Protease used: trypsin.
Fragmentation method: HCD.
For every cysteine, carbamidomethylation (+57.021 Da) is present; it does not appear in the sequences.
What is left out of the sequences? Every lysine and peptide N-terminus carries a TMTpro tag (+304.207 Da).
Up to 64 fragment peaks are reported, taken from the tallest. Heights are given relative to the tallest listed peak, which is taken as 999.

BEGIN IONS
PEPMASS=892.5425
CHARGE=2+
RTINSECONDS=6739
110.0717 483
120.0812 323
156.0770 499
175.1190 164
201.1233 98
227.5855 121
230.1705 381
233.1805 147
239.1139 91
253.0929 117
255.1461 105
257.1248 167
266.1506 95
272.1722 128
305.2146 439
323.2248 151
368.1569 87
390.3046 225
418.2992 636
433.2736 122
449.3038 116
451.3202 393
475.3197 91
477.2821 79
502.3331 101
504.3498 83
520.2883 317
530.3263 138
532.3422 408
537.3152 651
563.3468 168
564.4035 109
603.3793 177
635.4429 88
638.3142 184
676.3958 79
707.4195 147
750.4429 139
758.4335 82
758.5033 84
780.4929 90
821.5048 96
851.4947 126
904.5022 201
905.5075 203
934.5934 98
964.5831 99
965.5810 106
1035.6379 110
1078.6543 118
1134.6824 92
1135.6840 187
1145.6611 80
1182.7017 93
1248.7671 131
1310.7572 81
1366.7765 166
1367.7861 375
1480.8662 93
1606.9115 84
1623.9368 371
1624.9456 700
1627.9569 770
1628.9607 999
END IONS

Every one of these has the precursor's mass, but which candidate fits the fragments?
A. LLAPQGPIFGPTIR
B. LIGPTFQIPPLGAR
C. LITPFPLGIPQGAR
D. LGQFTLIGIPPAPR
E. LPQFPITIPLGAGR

LGQFTLIGIPPAPR, option D.

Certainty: 99%
Ions assigned: {"y5": 537.3152, "b1": 418.2992, "intact tag": 305.2146, "imm(F)": 120.0812, "y5-NH3": 520.2883, "a1": 390.3046, "b3": 603.3793, "y13": 1366.7765, "y1": 175.1190, "y7": 707.4195, "b4": 750.4429, "y2": 272.1722, "b5": 851.4947, "b6 isotope": 965.5810, "y2-NH3": 255.1461, "b6": 964.5831, "internal PPA": 266.1506, "b8": 1134.6824, "b2": 475.3197}